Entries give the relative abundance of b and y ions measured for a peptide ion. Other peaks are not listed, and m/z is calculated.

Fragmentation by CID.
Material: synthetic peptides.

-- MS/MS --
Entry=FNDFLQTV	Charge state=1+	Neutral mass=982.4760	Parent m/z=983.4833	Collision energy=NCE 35
mass/charge Int.        assignment
347.193     7           y3
377.146     17          b3
460.277     7           y4
524.214     9           b4
607.345     26          y5
637.298     57          b5
722.372     5           y6
765.357     91          b6
836.415     2           y7
866.404     100         b7

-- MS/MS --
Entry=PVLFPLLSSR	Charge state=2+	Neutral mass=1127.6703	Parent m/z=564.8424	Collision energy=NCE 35
mass/charge Int.        assignment
197.128     29          b2
262.151     1           y2
288.179     1           y5(2+)
310.213     32          b3
336.706     5           y6(2+)
349.183     5           y3
410.240     5           y7(2+)
457.281     49          b4
462.267     4           y4
466.782     6           y8(2+)
516.316     7           y9(2+)
554.334     3           b5
575.351     6           y5
667.418     2           b6
672.404     100         y6
780.502     2           b7
819.472     55          y7
932.556     63          y8
1031.625    5           y9

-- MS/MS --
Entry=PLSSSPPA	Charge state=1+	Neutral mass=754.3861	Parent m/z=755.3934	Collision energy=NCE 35
mass/charge Int.        assignment
284.160     100         y3
298.176     3           b3
371.193     4           y4
385.208     2           b4
458.225     2           y5
472.240     18          b5
545.257     4           y6
569.293     14          b6
666.346     10          b7

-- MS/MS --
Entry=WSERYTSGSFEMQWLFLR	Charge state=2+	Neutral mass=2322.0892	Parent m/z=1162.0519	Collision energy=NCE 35
mass/charge Int.        assignment
403.161     1           b3
435.271     5           y3
548.355     8           y4
559.262     11          b4
665.789     2           b11(2+)
678.842     2           y10(2+)
722.326     5           b5
731.309     2           b12(2+)
734.435     12          y5
750.869     1           y12(2+)
795.338     6           b13(2+)
801.393     2           y13(2+)
823.373     5           b6
862.493     11          y6
882.924     5           y14(2+)
888.378     5           b14(2+)
910.405     5           b7
944.920     5           b15(2+)
960.975     100         y15(2+)
967.427     6           b8
993.534     65          y7
1018.454    3           b16(2+)
1025.496    11          y16(2+)
1054.459    8           b9
1069.012    7           y17(2+)
1074.996    2           b17(2+)
1122.576    21          y8
1201.527    5           b10
1269.645    17          y9
1330.570    42          b11
1356.677    13          y10
1413.698    26          y11
1461.610    9           b12
1500.730    28          y12
1589.669    18          b13
1601.778    27          y13
1764.841    28          y14
1775.748    8           b14
1888.832    8           b15

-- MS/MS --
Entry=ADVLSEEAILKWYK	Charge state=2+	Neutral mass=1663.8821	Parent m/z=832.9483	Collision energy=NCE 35
mass/charge Int.        assignment
286.140     13          b3
310.176     20          y2
399.224     8           b4
461.281     2           y7(2+)
486.256     6           b5
496.255     66          y3
525.803     4           y8(2+)
585.324     4           b11(2+)
590.324     3           y9(2+)
615.298     7           b6
624.350     55          y4
633.840     37          y10(2+)
678.364     2           b12(2+)
690.382     59          y11(2+)
737.434     62          y5
739.916     85          y12(2+)
744.341     14          b7
759.896     7           b13(2+)
797.430     30          y13(2+)
815.378     42          b8
850.519     37          y6
921.556     56          y7
928.462     46          b9
1041.546    31          b10
1050.598    50          y8
1169.641    9           b11
1179.641    46          y9
1266.673    100         y10
1355.721    39          b12
1379.757    15          y11
1478.825    1           y12
1518.784    20          b13

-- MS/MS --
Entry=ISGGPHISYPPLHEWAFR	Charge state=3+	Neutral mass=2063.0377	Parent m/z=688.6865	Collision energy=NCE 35
mass/charge Int.        assignment
322.187     1           y2
393.224     3           y3
423.206     18          y6(2+)
505.259     5           b10(2+)
528.275     8           y8(2+)
549.278     6           b6
553.785     5           b11(2+)
576.801     100         y9(2+)
579.304     20          y4
610.327     4           b12(2+)
658.333     8           y10(2+)
662.362     14          b7
678.857     11          b13(2+)
701.849     9           y11(2+)
708.346     21          y5
743.378     14          b14(2+)
749.394     4           b8
758.391     8           y12(2+)
826.920     1           y13(2+)
836.418     3           b15(2+)
845.405     17          y6
871.936     3           b16(2+)
875.447     7           y14(2+)
903.957     3           y15(2+)
912.457     30          b9
932.468     16          y16(2+)
945.470     4           b17(2+)
958.489     3           y7
975.984     15          y17(2+)
1055.542    11          y8
1152.595    4           y9
1219.647    8           b12